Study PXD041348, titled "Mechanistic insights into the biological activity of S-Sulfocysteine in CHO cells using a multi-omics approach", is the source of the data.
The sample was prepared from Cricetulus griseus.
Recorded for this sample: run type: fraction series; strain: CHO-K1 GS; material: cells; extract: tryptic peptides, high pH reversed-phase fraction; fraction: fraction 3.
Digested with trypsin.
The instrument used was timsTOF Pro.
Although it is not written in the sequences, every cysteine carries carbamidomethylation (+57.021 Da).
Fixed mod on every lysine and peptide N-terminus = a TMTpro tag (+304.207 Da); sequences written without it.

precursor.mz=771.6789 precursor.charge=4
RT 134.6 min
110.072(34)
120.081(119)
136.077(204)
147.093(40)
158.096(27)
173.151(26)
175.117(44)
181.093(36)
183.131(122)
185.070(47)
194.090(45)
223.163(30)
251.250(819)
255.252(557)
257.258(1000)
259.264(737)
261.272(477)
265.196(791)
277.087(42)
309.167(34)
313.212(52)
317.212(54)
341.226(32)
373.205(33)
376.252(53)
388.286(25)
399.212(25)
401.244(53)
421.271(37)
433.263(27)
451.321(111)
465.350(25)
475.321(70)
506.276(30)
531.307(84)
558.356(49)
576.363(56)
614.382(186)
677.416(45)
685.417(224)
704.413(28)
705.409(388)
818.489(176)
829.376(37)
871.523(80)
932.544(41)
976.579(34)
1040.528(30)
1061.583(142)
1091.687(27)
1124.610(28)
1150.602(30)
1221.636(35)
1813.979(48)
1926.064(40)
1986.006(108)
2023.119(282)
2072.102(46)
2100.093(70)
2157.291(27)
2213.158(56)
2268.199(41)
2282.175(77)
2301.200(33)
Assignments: y1 (451.321), y2 (614.382), y3 (685.417), y5 (871.523), y14 (1926.064), y15 (2023.119), b1 (376.252), b2 (475.321), b3 (576.363), b4 (705.409), b5 (818.489), b6 (932.544), b7 (1061.583), b16 (2100.093), b17 (2213.158), b18++ (1150.602), y17-H2O++ (1124.610), b3-H2O (558.356), b18-H2O (2282.175), a4 (677.416), a16 (2072.102), imm Y (136.077)
Peptide: AVTELNEPLSNEDRNLLSVAYK
Confidence: confident
Not ruled out: none close
Theoretical neutral mass: 3082.6796 Da | Precursor error: +2.2 ppm | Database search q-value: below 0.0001 | Source protein: 14-3-3 protein eta isoform X2 (Ywhah, A0A3L7INR8) | Organism: Cricetulus griseus | Observed mass: 3082.686 Da | Stretches of unproven order: L9-L16